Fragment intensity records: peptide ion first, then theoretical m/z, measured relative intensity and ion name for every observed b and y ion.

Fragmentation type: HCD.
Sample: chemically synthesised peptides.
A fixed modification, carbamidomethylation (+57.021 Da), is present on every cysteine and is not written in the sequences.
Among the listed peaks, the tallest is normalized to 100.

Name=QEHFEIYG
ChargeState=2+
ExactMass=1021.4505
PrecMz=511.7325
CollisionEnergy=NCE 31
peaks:
[239.103, 67] (y_2)
[336.143, 11] (b_5^2+)
[395.167, 27] (b_3)
[671.278, 100] (b_5)
[784.362, 69] (b_6)
//

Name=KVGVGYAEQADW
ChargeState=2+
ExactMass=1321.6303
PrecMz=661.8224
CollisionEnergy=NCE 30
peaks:
[205.097, 100] (y_1)
[228.171, 6] (b_2)
[285.192, 4] (b_3)
[320.124, 92] (y_2)
[384.261, 15] (b_4)
[391.161, 8] (y_3)
[402.716, 11] (b_8^2+)
[441.282, 5] (b_5)
[466.745, 6] (b_9^2+)
[519.220, 4] (y_4)
[604.345, 29] (b_6)
[675.382, 27] (b_7)
[804.425, 28] (b_8)
[932.484, 30] (b_9)
[1003.521, 43] (b_10)
[1118.548, 89] (b_11)
//

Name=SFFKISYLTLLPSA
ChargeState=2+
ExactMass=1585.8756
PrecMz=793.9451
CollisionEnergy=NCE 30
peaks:
[177.087, 6] (y_2)
[235.108, 3] (b_2)
[274.140, 100] (y_3)
[382.176, 1] (b_3)
[387.224, 8] (y_4)
[510.271, 2] (b_4)
[623.355, 7] (b_5)
[710.387, 2] (b_6)
[873.451, 2] (b_7)
[986.535, 4] (b_8)
[1087.582, 5] (b_9)
[1200.666, 9] (b_10)
[1313.750, 6] (b_11)
//

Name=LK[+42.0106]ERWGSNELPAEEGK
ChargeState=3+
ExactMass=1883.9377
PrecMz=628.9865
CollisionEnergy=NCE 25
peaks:
[204.134, 4] (y_2)
[284.197, 10] (b_2)
[315.658, 21] (y_6^2+)
[333.177, 2] (y_3)
[372.200, 3] (y_7^2+)
[413.239, 1] (b_3)
[450.240, 2] (b_7^2+)
[462.219, 2] (y_4)
[507.262, 8] (b_8^2+)
[533.257, 3] (y_5)
[569.341, 2] (b_4)
[571.783, 63] (b_9^2+)
[628.325, 21] (b_10^2+)
[630.309, 100] (y_6)
[736.860, 3] (y_13^2+)
[743.393, 11] (y_7)
[755.420, 1] (b_5)
[801.381, 28] (y_14^2+)
[812.441, 2] (b_6)
[872.436, 4] (y_8)
[886.434, 9] (y_15^2+)
[899.473, 4] (b_7)
[986.479, 2] (y_9)
[1013.516, 2] (b_8)
[1142.559, 12] (b_9)
[1255.643, 7] (b_10)
//

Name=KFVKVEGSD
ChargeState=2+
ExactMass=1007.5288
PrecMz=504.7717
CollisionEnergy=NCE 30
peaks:
[134.045, 39] (y_1)
[221.077, 19] (y_2)
[276.171, 16] (b_2)
[375.239, 13] (b_3)
[407.141, 12] (y_4)
[438.253, 9] (b_8^2+)
[634.304, 22] (y_6)
[731.445, 10] (b_6)
[733.373, 57] (y_7)
[880.441, 100] (y_8)
//

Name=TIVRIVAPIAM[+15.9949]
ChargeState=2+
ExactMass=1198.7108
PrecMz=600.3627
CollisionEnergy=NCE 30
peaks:
[166.053, 78] (y_1)
[215.139, 6] (b_2)
[237.090, 100] (y_2)
[350.174, 2] (y_3)
[377.253, 8] (b_7^2+)
[425.779, 17] (b_8^2+)
[447.227, 40] (y_4)
[470.309, 5] (b_4)
[482.321, 2] (b_9^2+)
[517.840, 3] (b_10^2+)
[518.264, 17] (y_5)
[583.393, 4] (b_5)
[682.461, 27] (b_6)
[753.498, 65] (b_7)
[850.551, 3] (b_8)
[963.635, 64] (b_9)
[985.586, 5] (y_9)
[1034.672, 42] (b_10)
//

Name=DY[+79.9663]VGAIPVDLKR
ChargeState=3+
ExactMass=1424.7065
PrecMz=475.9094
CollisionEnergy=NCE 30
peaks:
[175.119, 7] (y_1)
[208.653, 3] (y_3^2+)
[266.166, 2] (y_4^2+)
[303.214, 3] (y_2)
[315.700, 1] (y_5^2+)
[359.064, 41] (b_2)
[364.227, 85] (y_6^2+)
[416.298, 10] (y_3)
[420.769, 6] (y_7^2+)
[458.132, 7] (b_3)
[484.798, 10] (y_9^2+)
[515.154, 11] (b_4)
[531.325, 39] (y_4)
[534.332, 3] (y_10^2+)
[586.191, 30] (b_5)
[630.393, 26] (y_5)
[699.275, 10] (b_6)
[727.446, 100] (y_6)
[840.530, 2] (y_7)
[911.567, 1] (y_8)
[968.589, 2] (y_9)
//

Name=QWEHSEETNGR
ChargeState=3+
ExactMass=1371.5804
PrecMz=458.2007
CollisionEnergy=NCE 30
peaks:
[175.119, 16] (y_1)
[224.119, 8] (y_4^2+)
[232.140, 43] (y_2)
[346.183, 80] (y_3)
[447.231, 100] (y_4)
[465.207, 31] (y_8^2+)
[529.729, 14] (y_9^2+)
[576.274, 74] (y_5)
[622.768, 12] (y_10^2+)
[668.279, 4] (b_5)
[705.316, 39] (y_6)
[792.348, 54] (y_7)
[929.407, 5] (y_8)
//